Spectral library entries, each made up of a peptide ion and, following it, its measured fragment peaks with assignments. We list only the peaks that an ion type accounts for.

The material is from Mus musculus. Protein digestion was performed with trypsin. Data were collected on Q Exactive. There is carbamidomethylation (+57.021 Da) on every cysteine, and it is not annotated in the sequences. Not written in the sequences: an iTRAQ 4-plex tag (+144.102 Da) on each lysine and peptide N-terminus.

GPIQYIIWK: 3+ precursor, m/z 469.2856
101.07(8) "immonium Q"
136.08(67) "immonium Y"
145.11(17) "whole tag"
159.09(23) "immonium W"
183.15(16) "internal PI-CO"
202.13(6) "b1"
211.14(11) "internal PI"
230.64(7) "y2-NH3(2+)"
291.21(74) "y1"
384.27(25) "a3"
412.27(51) "b3"
460.27(12) "y2-NH3"
477.29(87) "y2"
512.33(10) "a4"
540.33(100) "b4"
590.38(37) "y3"
675.40(16) "a5"
703.39(43) "b5"
816.48(7) "b6"
Assignment confidence: 99%

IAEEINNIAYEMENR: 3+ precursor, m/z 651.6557
102.06(10) "immonium E"
136.08(41) "immonium Y"
145.11(16) "whole tag"
175.12(30) "y1"
207.11(9) "internal AY-CO"
229.09(12) "internal NN"
235.11(9) "internal AY"
258.19(13) "b1"
272.14(13) "y2-NH3"
289.16(28) "y2"
418.20(10) "y3"
458.27(26) "b3"
549.24(28) "y4"
587.32(100) "b4"
678.29(21) "y5"
700.40(50) "b5"
814.44(47) "b6"
841.35(62) "y6"
911.46(11) "b7-NH3"
912.39(98) "y7"
928.49(36) "b7"
Assignment confidence: 99%

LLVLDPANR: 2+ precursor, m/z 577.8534
145.11(34) "whole tag"
175.12(22) "y1"
230.20(6) "a1"
258.19(14) "b1"
371.28(12) "b2"
440.23(10) "y4-NH3"
457.25(100) "y4"
470.35(12) "b3"
698.46(10) "b5"
784.43(6) "y7"
897.51(11) "y8"
Assignment confidence: 99%

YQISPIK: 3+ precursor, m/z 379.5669
136.08(5) "immonium Y"
145.11(29) "whole tag"
251.18(5) "y3(2+)"
280.18(5) "a1"
291.21(100) "y1"
308.17(22) "b1"
404.30(38) "y2"
408.24(7) "a2"
436.23(51) "b2"
501.35(24) "y3"
521.32(4) "a3"
549.32(6) "b3"
618.34(4) "b4-H2O"
Assignment confidence: 99%

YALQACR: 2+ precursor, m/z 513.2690
136.08(27) "immonium Y"
145.11(80) "whole tag"
158.09(17) "y1-NH3"
175.12(67) "y1"
308.17(25) "b1"
318.12(23) "y2-NH3"
379.21(20) "b2"
389.16(15) "y3-NH3"
406.19(14) "y3"
492.29(19) "b3"
534.24(20) "y4"
620.35(21) "b4"
647.33(32) "y5"
718.37(100) "y6"
Assignment confidence: 99%